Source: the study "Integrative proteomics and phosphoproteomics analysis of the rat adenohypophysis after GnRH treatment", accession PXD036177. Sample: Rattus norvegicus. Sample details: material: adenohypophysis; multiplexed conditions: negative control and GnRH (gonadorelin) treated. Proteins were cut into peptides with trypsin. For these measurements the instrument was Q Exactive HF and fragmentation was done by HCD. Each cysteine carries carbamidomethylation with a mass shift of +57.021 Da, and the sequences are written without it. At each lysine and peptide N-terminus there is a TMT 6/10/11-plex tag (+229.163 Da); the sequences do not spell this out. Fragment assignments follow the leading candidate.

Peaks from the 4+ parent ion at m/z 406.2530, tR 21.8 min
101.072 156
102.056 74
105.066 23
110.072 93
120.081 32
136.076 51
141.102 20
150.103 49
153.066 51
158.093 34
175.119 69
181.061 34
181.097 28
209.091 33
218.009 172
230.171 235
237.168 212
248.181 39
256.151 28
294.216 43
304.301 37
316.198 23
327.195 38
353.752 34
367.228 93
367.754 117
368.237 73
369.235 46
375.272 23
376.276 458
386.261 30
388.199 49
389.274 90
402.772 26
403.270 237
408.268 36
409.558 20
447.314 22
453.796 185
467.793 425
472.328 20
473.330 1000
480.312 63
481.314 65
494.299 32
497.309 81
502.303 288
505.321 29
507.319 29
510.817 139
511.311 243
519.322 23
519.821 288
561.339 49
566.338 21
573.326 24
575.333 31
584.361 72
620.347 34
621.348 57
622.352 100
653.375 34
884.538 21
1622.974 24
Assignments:
y1 376.276
y2 473.330
y2 2+ 237.168
b1 2+ 294.216
b2 2+ 367.754
b3 2+ 403.270
b4 2+ 467.793
b5 2+ 511.311
b6 2+ 575.333
y3-NH3 584.361
b5-H2O 2+ 502.303
b6-H2O 2+ 566.338
immonium Q 101.072
immonium E 102.056
immonium F 120.081
tag ion 230.171
Peptide matches: {"KFAESQPK": "very strong"}
Modified residues: only the fixed ones
Formula: C66[13C]12H127N14[15N]3O19
Calculated monoisotopic mass: 1620.9808 Da
Error: +1.3 ppm
Explained intensity: 58%